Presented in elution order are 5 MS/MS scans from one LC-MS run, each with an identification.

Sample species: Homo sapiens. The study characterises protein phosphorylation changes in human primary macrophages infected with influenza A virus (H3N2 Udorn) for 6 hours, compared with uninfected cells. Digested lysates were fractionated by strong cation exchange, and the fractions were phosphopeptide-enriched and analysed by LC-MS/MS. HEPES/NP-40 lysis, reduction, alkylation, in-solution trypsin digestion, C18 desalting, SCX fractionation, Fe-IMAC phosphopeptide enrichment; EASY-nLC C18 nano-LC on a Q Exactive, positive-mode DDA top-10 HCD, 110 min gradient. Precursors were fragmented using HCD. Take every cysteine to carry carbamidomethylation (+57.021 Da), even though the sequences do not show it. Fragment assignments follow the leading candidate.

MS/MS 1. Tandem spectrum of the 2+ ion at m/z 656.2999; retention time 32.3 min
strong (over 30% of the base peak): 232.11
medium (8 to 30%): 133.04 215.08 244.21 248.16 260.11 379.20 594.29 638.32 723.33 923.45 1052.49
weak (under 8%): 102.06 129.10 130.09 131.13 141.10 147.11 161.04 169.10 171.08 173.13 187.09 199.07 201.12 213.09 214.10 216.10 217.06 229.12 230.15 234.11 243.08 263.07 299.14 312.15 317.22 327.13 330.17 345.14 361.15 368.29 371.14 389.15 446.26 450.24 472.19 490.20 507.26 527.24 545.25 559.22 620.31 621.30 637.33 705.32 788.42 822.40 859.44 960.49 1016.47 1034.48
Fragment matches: 147.11 (y1) | 248.16 (y2) | 379.20 (y3) | 450.24 (y4) | 507.26 (y5) | 594.29 (y6) | 723.33 (y7) | 822.40 (y8) | 923.45 (y9) | 1052.49 (y10) | 260.11 (b2) | 389.15 (b3) | 490.20 (b4) | 129.10 (y1-18) | 130.09 (y1-17) | 230.15 (y2-18) | 705.32 (y7-18) | 1034.48 (y10-18) | 371.14 (b3-18) | 472.19 (b4-18) | 133.04 (a1) | 232.11 (a2) | 361.15 (a3) | 173.13 (int. TV-28) | 201.12 (int. TV) | 216.10 (int. SGA) | 229.12 (int. VE) | 312.15 (int. VET-18) | 330.17 (int. VET) | 345.14 (int. ESGA) | 102.06 (imm. E)
Ranking:
- CVETVESGAMTK (99%)

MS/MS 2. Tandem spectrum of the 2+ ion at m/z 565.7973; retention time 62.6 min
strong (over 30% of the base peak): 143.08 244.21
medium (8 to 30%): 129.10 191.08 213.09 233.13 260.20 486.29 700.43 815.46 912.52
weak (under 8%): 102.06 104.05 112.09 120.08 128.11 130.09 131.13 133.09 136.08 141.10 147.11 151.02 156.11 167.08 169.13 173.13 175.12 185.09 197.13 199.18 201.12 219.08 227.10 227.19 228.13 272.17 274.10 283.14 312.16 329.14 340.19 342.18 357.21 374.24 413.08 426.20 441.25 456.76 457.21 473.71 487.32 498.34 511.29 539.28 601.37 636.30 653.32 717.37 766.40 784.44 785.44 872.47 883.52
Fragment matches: 147.11 (y1) | 260.20 (y2) | 374.24 (y3) | 487.32 (y4) | 601.37 (y5) | 700.43 (y6) | 815.46 (y7) | 912.52 (y8) | 456.76 (y8(2+)) | 219.08 (b2) | 129.10 (y1-18) | 130.09 (y1-17) | 357.21 (y3-17) | 191.08 (a2) | 312.16 (int. PDV) | 329.14 (int. DVN) | 342.18 (int. NLN) | 426.20 (int. PDVN) | 441.25 (int. VNLN) | 539.28 (int. PDVNL) | 653.32 (int. PDVNLN) | 104.05 (imm. M)
Ranking:
- SMPDVNLNLK (99%)

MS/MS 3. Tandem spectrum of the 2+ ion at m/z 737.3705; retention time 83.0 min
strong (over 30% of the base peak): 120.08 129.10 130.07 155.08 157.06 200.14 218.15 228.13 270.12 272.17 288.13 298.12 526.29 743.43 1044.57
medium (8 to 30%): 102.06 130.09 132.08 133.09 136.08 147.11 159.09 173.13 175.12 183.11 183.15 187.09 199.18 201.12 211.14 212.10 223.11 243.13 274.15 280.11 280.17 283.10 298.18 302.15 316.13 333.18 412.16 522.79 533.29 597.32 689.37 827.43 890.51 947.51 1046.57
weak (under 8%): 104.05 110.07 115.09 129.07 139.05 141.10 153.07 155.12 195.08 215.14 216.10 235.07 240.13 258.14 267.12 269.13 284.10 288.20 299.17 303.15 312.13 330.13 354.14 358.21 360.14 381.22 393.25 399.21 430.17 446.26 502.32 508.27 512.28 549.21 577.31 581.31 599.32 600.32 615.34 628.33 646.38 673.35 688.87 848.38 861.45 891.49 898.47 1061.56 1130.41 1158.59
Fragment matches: 147.11 (y1) | 218.15 (y2) | 333.18 (y3) | 446.26 (y4) | 533.29 (y5) | 646.38 (y6) | 743.43 (y7) | 890.51 (y8) | 947.51 (y9) | 1044.57 (y10) | 522.79 (y10(2+)) | 316.13 (b2) | 430.17 (b3) | 129.10 (y1-18) | 130.09 (y1-17) | 200.14 (y2-18) | 201.12 (y2-17) | 298.12 (b2-18) | 412.16 (b3-18) | 102.06 (a1) | 288.13 (a2) | 269.13 (int. NPG) | 280.17 (int. PLS-18) | 298.18 (int. PLS) | 302.15 (int. PGF) | 358.21 (int. FPL) | 526.29 (int. PLSID) | 597.32 (int. PLSIDA) | 599.32 (int. PGFPLS) | 120.08 (imm. F) | 159.09 (imm. W)
Ranking:
- EWNPGFPLSIDAK (99%)

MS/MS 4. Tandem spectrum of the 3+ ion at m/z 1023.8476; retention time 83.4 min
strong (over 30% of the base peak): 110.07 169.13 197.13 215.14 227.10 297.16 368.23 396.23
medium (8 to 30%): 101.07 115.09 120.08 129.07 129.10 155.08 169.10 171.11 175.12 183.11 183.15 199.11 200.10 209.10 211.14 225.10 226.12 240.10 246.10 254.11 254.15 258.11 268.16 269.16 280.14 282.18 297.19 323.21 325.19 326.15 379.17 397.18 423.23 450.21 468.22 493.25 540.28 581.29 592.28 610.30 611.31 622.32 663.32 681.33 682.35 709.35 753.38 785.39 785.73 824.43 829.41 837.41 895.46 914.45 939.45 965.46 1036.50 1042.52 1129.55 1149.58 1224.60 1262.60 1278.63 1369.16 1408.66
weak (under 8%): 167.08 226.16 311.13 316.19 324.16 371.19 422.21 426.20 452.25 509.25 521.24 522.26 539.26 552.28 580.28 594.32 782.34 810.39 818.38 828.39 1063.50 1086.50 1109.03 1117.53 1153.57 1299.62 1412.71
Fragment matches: 215.14 (y2) | 316.19 (y3) | 540.28 (y5) | 611.31 (y6) | 682.35 (y7) | 753.38 (y8) | 824.43 (y9) | 895.46 (y10) | 1042.52 (y11) | 1299.62 (y13) | 1412.71 (y14) | 1063.50 (y20(2+)) | 1224.60 (y23(2+)) | 129.07 (b2) | 200.10 (b3) | 297.16 (b4) | 396.23 (b5) | 622.32 (b7) | 829.41 (b16(2+)) | 197.13 (y2-18) | 522.26 (y5-18) | 1153.57 (y12-17) | 785.39 (b15-17(2+)) | 1369.16 (b27-17(2+)) | 101.07 (a2) | 269.16 (a4) | 368.23 (a5) | 594.32 (a7) | 226.12 (int. GAP) | 268.16 (int. APV) | 280.14 (int. AAH) | 323.21 (int. PPK) | 324.16 (int. PEP) | 325.19 (int. GAPV) | 326.15 (int. HST) | 371.19 (int. LEQ) | 397.18 (int. AHST) | 452.25 (int. EPPK) | 581.29 (int. PPKEE) | 709.35 (int. PPKEEQ) | 110.07 (imm. H) | 120.08 (imm. F)
Ranking:
- AGAPVPEPPKEEQQQALEQFAAAAAHSTPV (99%)

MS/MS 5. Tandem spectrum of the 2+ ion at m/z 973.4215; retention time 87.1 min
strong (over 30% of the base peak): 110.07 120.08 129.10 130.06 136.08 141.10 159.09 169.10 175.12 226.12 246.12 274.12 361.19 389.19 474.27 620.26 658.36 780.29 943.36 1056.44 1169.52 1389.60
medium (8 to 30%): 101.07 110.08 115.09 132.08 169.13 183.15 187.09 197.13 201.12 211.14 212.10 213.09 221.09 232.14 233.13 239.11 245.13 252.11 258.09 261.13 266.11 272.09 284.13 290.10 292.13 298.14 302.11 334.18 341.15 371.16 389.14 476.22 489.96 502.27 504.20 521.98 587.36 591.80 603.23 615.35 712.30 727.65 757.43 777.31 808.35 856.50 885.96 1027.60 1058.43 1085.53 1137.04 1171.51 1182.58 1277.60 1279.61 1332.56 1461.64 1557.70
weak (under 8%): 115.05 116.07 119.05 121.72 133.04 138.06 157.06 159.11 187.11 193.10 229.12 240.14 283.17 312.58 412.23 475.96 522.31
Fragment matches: 175.12 (y1) | 232.14 (y2) | 620.26 (y5) | 780.29 (y6) | 943.36 (y7) | 1056.44 (y8) | 1169.52 (y9) | 1389.60 (y11) | 1557.70 (y13) | 274.12 (b2) | 777.31 (b7) | 603.23 (y5-17) | 246.12 (a2) | 226.12 (int. PAG) | 284.13 (int. DPA) | 292.13 (int. AGY) | 334.18 (int. GYL) | 341.15 (int. DPAG) | 502.27 (int. PAGYL) | 615.35 (int. PAGYLL) | 133.04 (imm. C(cam)) | 136.08 (imm. Y) | 159.09 (imm. W)
Ranking:
- SWDPAGYLLYCPCMGR (99%)